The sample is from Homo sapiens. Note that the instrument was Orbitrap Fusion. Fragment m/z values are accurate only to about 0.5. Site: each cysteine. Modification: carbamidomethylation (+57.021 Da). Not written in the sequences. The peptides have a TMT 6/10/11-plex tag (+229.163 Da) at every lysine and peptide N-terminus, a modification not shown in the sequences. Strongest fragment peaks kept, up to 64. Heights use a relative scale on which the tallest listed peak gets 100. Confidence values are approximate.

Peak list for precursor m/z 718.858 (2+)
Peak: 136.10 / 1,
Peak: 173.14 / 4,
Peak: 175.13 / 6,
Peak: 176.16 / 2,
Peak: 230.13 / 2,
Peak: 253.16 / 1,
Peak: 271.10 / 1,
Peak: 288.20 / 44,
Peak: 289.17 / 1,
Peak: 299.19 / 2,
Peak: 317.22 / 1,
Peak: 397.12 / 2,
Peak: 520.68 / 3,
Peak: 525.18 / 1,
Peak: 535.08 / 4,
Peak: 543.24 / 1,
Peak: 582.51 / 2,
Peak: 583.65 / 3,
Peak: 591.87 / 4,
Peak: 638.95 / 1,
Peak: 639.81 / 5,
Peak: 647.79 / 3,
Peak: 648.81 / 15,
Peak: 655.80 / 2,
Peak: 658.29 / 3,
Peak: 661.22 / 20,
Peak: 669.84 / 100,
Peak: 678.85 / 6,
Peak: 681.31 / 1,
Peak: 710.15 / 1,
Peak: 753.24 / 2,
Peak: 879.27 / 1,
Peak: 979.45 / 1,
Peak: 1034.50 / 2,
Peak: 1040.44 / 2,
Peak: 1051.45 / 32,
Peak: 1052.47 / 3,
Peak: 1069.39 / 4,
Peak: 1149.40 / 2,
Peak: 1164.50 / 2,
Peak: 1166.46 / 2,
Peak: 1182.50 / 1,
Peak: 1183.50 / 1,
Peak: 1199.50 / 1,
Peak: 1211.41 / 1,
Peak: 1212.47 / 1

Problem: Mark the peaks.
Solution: y1 = 175.13, y2 = 288.20, y6 = 658.29, y9^2+ = 520.68, b7 = 1034.50, b8 = 1149.40, b3-H3PO4 = 525.18, b4-H3PO4 = 681.31, b8-H3PO4 = 1051.45, b9-H3PO4 = 1164.50, prec-H3PO4^2+ = 669.84, b8-H3PO4 isotope = 1052.47

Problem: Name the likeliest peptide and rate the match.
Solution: S[Phospho]PERPTGDLR [0.99]

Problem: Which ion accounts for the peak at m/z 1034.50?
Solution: At m/z 1034.50 the ion is b7, which denotes the first 7 residues (SPERPTG), charge 1+.